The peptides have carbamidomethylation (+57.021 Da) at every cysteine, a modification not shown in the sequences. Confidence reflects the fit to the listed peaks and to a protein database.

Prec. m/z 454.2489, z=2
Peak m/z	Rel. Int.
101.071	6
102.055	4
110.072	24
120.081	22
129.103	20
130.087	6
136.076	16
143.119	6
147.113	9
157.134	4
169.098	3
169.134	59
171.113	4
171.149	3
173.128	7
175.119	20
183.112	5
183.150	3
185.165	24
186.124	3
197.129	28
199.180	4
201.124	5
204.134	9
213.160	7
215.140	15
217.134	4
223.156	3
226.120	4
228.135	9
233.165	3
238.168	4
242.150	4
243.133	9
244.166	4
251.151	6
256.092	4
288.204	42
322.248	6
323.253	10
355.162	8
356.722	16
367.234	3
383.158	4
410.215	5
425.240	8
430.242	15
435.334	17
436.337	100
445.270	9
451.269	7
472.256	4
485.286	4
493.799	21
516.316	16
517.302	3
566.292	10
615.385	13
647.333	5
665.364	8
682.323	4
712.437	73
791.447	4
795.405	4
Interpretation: ELVDYLR
Confidence in the match: very high
Mods: none; Formula: C41H66N10O13; Precursor mass error: +2.4 ppm; Share of listed intensity explained: 17%; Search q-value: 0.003; From protein: ATP-dependent zinc metalloprotease FtsH (ftsH, Q9KU86); Observed mass: 906.483 Da; Residues whose order the peaks leave open: E1-L2
Explained peaks: a1 = 102.06, imm Y = 136.08, y1 = 175.12, a2 = 215.14, b2 = 243.13, y2 = 288.20, y3 = 451.27, y4 = 566.29, y5 = 665.36

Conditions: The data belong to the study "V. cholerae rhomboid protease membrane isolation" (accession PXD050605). Derived from Vibrio cholerae O1 biovar El Tor str. N16961. Cells lysed by French Press, membranes pelleted by ultracentrifugation, SDS-PAGE gel cut into 10 bands, in-gel trypsin digestion, nanoLC-MS/MS on Orbitrap Fusion Lumos, data-dependent acquisition. Proteolytic enzyme: trypsin. These spectra were measured on Orbitrap Fusion Lumos.